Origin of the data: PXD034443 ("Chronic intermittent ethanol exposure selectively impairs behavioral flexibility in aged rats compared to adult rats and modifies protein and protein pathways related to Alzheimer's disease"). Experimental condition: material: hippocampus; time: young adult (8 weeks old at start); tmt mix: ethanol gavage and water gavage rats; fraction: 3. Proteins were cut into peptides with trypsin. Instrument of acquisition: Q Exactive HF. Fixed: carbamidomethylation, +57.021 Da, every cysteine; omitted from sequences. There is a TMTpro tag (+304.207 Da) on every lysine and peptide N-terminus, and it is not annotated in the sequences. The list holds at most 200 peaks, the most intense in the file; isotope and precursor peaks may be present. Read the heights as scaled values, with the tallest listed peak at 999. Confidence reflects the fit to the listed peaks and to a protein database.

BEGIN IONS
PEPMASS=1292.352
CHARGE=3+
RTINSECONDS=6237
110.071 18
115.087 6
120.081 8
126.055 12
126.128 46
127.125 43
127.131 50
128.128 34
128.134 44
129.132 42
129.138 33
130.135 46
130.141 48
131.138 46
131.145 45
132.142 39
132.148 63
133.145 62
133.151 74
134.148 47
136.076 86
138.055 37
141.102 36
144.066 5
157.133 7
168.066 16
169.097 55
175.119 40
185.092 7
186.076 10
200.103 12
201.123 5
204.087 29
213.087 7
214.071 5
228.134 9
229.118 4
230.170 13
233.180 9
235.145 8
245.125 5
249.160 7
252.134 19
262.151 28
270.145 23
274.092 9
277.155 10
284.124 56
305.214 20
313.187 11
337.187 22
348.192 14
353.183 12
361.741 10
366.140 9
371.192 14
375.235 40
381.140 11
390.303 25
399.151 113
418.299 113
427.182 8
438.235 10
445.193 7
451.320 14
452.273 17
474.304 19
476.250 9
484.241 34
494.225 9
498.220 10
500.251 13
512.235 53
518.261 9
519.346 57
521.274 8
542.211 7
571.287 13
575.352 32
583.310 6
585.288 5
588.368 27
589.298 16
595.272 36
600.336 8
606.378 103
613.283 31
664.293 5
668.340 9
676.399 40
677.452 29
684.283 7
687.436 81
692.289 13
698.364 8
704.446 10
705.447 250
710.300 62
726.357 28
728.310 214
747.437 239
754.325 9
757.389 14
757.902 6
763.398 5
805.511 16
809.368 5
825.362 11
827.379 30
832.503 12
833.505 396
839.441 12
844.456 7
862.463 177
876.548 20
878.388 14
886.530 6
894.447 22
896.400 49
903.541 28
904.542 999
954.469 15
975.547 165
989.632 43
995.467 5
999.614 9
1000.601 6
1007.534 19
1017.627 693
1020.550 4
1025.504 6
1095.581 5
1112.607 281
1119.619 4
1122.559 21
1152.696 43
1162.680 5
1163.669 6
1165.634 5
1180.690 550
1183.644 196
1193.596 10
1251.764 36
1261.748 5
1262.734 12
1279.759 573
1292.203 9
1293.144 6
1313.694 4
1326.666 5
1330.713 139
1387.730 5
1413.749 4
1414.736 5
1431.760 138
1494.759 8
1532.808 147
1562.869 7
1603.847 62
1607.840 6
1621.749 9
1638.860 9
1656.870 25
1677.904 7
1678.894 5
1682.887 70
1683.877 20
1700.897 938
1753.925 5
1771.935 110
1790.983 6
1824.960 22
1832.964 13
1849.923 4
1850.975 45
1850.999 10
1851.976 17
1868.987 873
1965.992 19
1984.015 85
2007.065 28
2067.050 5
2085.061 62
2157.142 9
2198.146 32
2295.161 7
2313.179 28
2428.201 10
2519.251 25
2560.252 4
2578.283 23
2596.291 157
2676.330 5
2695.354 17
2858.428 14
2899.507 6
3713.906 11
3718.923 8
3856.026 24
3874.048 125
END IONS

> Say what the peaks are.
y1 175.119; y2 262.151; y3 375.235; y4 474.304; y5 575.352; y6 676.399; y7 747.437; y8 862.463; y9 975.547; y10 1112.607; y11 1183.644; y12 1330.713; y13 1431.760; y14 1532.808; y15 1603.847; y16 1700.897; y17 1771.935; y18 1868.987; y19 1984.015; y20 2085.061; y21 2198.146; y22 2313.179; y23 2428.201; y25 2596.291; y26 2695.354; y27 2858.428; b1 418.299; b2 519.346; b3 606.378; b4 705.447; b5 833.505; b6 904.542; b7 1017.627; b8 1180.690; b9 1279.759; b12 1562.869; b13 1677.904; b14 1790.983; b16 2007.065; b33^2 1850.975; y2-NH3 245.125; y8-H2O 844.456; y10-NH3 1095.581; y11-H2O 1165.634; y12-NH3 1313.694; y13-H2O 1413.749; y13-NH3 1414.736; y14-H2O^2 757.902; y16-H2O 1682.887; y17-H2O 1753.925; y19-H2O 1965.992; y20-H2O 2067.050; y22-H2O 2295.161; y25-H2O 2578.283; b3-H2O 588.368; b4-H2O 687.436; b6-H2O 886.530; b7-H2O 999.614; b7-NH3 1000.601; b8-H2O 1162.680; b8-NH3 1163.669; b9-H2O 1261.748; b9-NH3 1262.734; b18-H2O 2157.142; a1 390.303; a4 677.452; a5 805.511; a6 876.548; a7 989.632; a8 1152.696; a9 1251.764; internal PA-CO 141.102; internal PA 169.097; internal DP-CO 185.092; internal QA 200.103; internal TV 201.123; internal DP 213.087; internal VQ 228.134; internal DL 229.118; internal IY-CO 249.160; internal PAT-H2O 252.134; internal PAT 270.145; internal IY 277.155; internal PAD 284.124; internal QAI 313.187; internal PAPA 337.187; internal AIY 348.192; internal PATT 371.192; internal PADD 399.151; internal PAPAT 438.235; internal DDLT 445.193; internal QAIY 476.250; internal PADDL 512.235; internal PATTF 518.261; internal PATTFA 589.298; internal PADDLT 613.283; imm H 110.071; imm F 120.081; imm Y 136.076; cleaved tag 305.214; tag reporter 126.128; tag reporter 127.125; tag reporter 127.131; tag reporter 128.128; tag reporter 128.134; tag reporter 129.132; tag reporter 129.138; tag reporter 130.135; tag reporter 130.141; tag reporter 131.138; tag reporter 131.145; tag reporter 132.142; tag reporter 132.148; tag reporter 133.145; tag reporter 133.151; tag reporter 134.148; b13+i 1678.894; y16-H2O+i 1683.877

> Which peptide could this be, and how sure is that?
1. ITSVQAIYVPADDLTDPAPATTFAHLDATTVLSR, high